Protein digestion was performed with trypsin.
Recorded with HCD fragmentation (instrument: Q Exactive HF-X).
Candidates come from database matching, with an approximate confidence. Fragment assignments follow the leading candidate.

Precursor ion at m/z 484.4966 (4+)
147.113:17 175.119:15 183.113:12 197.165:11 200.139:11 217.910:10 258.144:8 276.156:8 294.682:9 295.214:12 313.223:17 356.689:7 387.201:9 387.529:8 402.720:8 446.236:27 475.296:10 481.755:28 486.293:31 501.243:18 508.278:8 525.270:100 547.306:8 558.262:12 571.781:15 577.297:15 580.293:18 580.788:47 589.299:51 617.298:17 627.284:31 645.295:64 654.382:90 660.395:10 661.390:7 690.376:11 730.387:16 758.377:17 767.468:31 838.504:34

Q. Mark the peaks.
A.
175.119 y1
258.144 internal GSL
294.682 y5^2
402.720 y7^2
446.236 y8^2
481.755 y9^2
501.243 b5
525.270 y10^2
558.262 b6
580.293 y11-18^2
580.788 y11-17^2
589.299 y11^2
617.298 a7
627.284 b7-18
645.295 b7
730.387 a8
758.377 b8

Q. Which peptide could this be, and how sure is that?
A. GRTADGSLQSASSEGSRLR
Reliability: very strong